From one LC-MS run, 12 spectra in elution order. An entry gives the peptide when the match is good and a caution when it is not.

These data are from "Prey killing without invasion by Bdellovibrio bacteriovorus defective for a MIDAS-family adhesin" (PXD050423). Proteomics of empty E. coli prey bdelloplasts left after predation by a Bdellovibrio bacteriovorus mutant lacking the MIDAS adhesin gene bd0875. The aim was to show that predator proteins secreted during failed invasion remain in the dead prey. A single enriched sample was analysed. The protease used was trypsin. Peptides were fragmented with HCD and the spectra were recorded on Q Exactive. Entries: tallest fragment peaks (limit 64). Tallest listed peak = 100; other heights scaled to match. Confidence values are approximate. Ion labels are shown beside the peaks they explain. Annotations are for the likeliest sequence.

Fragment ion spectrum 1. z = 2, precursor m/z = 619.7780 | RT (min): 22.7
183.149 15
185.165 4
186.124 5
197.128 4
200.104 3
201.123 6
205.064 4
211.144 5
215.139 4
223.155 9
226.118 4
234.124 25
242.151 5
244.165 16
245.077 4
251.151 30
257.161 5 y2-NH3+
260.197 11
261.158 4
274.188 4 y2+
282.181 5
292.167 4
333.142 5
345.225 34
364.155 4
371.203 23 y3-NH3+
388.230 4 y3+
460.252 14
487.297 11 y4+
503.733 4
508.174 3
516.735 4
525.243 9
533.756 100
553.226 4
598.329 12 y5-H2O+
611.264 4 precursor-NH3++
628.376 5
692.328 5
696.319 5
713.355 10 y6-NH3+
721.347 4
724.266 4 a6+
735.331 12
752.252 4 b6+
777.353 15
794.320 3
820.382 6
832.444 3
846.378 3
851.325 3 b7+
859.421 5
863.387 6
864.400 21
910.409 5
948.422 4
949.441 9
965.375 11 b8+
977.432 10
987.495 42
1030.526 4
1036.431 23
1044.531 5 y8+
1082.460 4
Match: GDWQNEVNVR with a sodium ion in place of a proton (+21.982 Da) (unlocalised)
Certainty: 0.40

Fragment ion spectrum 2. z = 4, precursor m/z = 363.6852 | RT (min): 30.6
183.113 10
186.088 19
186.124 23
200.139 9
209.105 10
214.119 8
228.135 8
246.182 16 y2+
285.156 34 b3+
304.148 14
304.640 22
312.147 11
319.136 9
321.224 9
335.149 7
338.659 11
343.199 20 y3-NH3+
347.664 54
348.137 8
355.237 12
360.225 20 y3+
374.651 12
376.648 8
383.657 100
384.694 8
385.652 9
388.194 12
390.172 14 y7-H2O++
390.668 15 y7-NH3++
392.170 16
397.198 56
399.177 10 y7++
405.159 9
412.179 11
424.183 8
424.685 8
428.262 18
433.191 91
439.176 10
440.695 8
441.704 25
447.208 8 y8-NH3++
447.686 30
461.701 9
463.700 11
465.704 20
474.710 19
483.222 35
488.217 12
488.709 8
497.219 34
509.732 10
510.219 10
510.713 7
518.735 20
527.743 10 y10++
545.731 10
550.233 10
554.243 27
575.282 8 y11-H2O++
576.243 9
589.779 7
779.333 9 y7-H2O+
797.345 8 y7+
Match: VANLGSLGDQVNVK plus a calcium ion in place of two protons (+37.947 Da), site not determined
Certainty: 0.40

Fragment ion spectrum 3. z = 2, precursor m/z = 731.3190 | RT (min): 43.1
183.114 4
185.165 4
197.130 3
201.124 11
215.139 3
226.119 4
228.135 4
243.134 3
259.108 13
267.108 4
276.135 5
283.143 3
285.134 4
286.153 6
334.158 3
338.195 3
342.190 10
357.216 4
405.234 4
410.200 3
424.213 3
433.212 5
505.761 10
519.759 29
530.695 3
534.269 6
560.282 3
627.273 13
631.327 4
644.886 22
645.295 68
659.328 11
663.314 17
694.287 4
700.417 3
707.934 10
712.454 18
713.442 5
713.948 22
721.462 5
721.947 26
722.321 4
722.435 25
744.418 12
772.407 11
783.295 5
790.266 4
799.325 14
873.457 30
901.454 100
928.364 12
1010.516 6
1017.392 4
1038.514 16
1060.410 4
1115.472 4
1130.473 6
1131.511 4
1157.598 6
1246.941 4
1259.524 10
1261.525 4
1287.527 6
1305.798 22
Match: none found

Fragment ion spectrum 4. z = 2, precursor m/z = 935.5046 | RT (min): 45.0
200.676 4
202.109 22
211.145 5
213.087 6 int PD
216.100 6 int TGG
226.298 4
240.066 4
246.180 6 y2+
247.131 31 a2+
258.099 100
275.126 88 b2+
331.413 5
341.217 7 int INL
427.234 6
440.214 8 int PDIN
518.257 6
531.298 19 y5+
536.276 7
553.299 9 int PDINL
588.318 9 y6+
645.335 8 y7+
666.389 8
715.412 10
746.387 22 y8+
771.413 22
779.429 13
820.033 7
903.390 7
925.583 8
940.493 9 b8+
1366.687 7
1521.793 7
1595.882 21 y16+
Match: HHPDINLILATGGPGMVK
Certainty: 0.90
Calculated mass: 1868.9931 Da; Bond coverage: 7 of 17

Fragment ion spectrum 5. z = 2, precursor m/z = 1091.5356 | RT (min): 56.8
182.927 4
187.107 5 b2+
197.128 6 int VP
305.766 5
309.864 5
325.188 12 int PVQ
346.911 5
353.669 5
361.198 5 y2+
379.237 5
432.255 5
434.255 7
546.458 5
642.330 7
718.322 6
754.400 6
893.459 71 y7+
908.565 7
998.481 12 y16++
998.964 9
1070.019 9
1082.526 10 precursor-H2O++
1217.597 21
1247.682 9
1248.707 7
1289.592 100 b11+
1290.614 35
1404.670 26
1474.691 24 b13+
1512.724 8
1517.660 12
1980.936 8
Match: SVPVQHPMYIDGQFVTWR plus a sodium ion in place of a proton (+21.982 Da), site not determined
Certainty: 0.25

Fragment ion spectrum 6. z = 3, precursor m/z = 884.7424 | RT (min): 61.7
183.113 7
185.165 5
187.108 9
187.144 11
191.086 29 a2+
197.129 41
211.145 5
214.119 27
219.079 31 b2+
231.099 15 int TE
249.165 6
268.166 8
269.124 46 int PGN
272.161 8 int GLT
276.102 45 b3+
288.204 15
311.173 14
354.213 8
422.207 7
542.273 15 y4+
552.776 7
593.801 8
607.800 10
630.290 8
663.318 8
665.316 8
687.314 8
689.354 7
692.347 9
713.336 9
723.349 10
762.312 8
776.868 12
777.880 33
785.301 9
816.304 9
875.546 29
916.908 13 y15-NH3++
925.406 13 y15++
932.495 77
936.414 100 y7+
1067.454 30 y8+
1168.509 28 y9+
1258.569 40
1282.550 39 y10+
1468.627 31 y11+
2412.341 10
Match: SMGLTELAPGNLWNTMPC(cam)HTHER
Certainty: 0.90
Calculated mass: 2651.2043 Da; Bond coverage: 9 of 22

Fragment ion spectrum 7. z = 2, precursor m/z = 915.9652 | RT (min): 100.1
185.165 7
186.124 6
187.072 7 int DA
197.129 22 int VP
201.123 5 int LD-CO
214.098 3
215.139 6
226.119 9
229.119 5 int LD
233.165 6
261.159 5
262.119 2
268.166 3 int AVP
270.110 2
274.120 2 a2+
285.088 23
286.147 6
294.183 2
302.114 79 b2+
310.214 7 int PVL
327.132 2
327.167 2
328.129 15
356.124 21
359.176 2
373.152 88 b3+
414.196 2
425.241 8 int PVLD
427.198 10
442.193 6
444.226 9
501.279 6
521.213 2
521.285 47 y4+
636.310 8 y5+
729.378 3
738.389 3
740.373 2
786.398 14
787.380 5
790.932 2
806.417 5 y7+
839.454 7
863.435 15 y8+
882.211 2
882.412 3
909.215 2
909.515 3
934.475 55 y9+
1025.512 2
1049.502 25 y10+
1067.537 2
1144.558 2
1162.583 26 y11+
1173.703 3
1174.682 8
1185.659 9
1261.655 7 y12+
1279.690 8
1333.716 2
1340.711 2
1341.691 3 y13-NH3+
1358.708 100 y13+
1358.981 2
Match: WDAVPVLDAGGLDAFQR selected as M+1
Certainty: 0.99
Calculated mass: 1828.9108 Da; Bond coverage: 11 of 16

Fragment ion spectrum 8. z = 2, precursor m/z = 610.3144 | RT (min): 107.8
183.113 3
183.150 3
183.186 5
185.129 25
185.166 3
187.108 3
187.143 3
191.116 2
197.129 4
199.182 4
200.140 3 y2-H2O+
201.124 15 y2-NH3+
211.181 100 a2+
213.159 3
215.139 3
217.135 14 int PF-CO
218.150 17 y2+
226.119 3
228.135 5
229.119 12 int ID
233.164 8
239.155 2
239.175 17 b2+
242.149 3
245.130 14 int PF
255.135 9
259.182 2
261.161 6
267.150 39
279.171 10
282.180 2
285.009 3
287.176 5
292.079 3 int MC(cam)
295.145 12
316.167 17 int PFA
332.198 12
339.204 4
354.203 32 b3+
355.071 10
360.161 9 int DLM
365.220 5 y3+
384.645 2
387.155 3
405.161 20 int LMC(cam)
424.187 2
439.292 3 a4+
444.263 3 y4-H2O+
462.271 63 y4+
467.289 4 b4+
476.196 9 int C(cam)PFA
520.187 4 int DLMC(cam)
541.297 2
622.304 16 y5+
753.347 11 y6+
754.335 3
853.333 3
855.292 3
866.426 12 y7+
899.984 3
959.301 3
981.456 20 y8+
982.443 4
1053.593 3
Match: (+26)-VIDLMC(cam)PFAK
Certainty: 0.90
Calculated mass: 1218.6141 Da; Bond coverage: 7 of 9

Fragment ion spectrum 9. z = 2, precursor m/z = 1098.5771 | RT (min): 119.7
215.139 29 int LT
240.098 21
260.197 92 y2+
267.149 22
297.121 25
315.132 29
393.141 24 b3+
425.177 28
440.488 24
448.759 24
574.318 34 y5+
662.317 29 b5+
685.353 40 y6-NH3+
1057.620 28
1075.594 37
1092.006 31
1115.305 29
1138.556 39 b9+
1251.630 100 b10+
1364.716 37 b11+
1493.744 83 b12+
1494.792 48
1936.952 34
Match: YNDLRDFLTLLEQQGELK selected as M+1
Certainty: 0.90
Calculated mass: 2194.1270 Da; Bond coverage: 8 of 17

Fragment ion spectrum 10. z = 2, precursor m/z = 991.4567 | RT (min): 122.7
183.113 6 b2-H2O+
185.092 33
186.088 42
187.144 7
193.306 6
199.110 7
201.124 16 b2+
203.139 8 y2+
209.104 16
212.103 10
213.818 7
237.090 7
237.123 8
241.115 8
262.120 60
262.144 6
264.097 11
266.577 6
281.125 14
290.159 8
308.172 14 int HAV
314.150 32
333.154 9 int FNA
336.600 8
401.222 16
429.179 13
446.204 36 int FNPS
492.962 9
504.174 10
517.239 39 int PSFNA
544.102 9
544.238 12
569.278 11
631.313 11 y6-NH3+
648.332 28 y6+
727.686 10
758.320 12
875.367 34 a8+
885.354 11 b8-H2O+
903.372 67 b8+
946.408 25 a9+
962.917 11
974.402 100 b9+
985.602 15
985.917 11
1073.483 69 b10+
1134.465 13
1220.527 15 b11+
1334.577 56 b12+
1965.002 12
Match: SLDDGFMHAVFNPSFNAL
Certainty: 0.90
Calculated mass: 1980.9040 Da; Bond coverage: 7 of 17

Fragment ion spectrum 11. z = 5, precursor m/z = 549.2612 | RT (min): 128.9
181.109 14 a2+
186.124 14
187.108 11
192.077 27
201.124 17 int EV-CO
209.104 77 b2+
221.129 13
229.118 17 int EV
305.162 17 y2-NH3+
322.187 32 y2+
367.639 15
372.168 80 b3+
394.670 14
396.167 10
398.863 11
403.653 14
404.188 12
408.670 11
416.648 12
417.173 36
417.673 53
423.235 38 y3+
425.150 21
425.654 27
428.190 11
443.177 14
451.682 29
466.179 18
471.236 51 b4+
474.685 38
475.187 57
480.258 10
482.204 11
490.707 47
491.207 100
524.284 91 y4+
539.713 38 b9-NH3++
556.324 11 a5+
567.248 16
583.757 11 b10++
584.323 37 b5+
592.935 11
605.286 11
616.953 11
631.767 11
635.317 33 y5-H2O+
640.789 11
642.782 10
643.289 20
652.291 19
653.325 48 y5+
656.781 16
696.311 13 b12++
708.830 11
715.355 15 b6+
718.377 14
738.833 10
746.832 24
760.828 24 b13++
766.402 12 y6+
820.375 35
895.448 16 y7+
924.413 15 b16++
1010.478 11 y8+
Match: AHYVLMNVEAPQEVIDELETTFR, carrying a calcium ion in place of two protons (+37.947 Da) at an undetermined site
Certainty: 0.90

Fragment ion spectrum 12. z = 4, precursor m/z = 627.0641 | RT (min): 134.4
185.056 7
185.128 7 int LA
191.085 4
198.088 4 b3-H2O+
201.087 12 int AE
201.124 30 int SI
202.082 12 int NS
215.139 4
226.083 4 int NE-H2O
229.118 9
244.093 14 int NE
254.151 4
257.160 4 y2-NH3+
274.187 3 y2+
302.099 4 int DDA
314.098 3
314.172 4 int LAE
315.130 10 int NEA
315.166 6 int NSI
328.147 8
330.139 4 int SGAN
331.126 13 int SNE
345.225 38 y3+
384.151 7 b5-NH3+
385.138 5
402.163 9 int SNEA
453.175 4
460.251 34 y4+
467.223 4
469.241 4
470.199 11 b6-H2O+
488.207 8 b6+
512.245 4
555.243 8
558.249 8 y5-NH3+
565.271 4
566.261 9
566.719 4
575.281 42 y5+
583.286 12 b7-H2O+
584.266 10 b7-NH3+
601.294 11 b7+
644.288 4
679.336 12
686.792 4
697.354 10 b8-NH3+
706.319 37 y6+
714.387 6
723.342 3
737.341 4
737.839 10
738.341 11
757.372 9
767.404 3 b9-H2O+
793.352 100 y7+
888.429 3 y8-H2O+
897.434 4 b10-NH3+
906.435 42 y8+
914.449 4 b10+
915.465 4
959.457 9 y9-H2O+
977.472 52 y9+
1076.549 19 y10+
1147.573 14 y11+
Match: ASGANSILAELSNEAVALSMDDAVR selected as M+1
Certainty: 0.99
Calculated mass: 2503.2224 Da; Bond coverage: 13 of 24